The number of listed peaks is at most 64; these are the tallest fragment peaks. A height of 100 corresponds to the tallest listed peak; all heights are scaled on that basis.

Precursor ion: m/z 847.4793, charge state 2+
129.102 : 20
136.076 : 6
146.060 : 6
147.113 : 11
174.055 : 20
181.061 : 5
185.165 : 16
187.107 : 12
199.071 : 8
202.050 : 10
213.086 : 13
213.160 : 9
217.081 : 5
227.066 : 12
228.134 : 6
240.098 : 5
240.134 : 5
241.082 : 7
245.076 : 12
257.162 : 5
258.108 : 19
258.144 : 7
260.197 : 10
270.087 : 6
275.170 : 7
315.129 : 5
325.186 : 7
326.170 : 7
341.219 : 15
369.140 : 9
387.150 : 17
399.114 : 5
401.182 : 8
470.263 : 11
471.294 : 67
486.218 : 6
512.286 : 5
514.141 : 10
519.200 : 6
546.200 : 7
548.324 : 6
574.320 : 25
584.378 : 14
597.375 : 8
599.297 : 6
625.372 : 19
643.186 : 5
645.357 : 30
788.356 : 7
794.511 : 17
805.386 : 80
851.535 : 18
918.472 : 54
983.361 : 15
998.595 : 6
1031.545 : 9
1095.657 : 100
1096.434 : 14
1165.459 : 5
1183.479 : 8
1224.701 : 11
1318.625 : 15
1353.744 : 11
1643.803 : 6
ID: IVQEEPFGPILPVQK [0.99]
Formula: C80H128N18O22
Precursor mass error: -0.6 ppm
Matched intensity: 46%
Bonds covered: 11 of 14
Source protein: aldehyde dehydrogenase (NAD(+)) (SMACR_07270, A0A8S8ZUA3)
Species: Sordaria macrospora
Observed mass: 1692.944 Da
Annotated peaks: 129.102 y1-H2O, 147.113 y1, 185.165 a2, 213.160 b2, 257.162 y2-H2O, 258.144 y2-NH3, 275.170 y2, 325.186 int. PVQ, 341.219 b3, 369.140 int. QEE-H2O, 387.150 int. QEE, 470.263 b4, 471.294 y4, 486.218 int. VQEE, 512.286 int. PFGPI, 548.324 y10^2, 584.378 y5, 599.297 b5, 625.372 int. PFGPIL, 794.511 y7, 851.535 y8, 998.595 y9, 1095.657 y10, 1224.701 y11, 1353.744 y12

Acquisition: Organism(s): Sordaria macrospora. For digestion, trypsin was used.